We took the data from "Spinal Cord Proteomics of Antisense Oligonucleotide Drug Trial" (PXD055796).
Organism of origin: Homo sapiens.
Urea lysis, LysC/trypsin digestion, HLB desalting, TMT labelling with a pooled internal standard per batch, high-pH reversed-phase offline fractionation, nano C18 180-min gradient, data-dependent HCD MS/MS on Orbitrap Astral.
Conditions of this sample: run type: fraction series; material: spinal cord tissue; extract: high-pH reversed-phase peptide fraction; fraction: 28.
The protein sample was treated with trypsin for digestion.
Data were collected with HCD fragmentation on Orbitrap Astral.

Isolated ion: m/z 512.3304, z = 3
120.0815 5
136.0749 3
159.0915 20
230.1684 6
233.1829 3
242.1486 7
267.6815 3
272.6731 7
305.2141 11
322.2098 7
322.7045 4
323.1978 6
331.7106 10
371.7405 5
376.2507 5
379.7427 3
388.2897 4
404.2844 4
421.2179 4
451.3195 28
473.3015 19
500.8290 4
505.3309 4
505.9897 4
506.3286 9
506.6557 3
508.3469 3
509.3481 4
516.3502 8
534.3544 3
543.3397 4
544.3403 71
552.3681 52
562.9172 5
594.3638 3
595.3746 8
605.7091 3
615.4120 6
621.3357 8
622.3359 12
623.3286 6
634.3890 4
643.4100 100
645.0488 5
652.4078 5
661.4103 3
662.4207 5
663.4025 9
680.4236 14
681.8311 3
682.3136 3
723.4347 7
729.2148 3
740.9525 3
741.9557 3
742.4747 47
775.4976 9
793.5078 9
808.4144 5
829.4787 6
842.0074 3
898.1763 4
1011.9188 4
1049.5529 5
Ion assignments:
ion	m/z
y1	451.3195
y2	552.3681
y3	680.4236
y4	793.5078
b2	473.3015
b3	544.3403
b4	643.4100
b5	742.4747
y2-H2O	534.3544
y2-H2O 2+	267.6815
y3-H2O	662.4207
y3-NH3	663.4025
y3-H2O 2+	331.7106
y4-H2O	775.4976
a3	516.3502
a4	615.4120
prec-H2O 3+	506.3286
prec-NH3 3+	506.6557
int LQ	242.1486
whole tag	305.2141
Sequences that fit: {"[+304.2071]-PAAVVLQTK[+304.2071]": "99%"}
Mods: a TMTpro tag on the N-terminus and a TMTpro tag on K9; Molecular formula: C58[13C]14H125N13[15N]4O18; Mass error: -3.0 ppm; Matched intensity: 66%; From protein: Neutral alpha-glucosidase AB (GANAB, Q14697); Species: Homo sapiens; Stretches of unproven order: P1-A2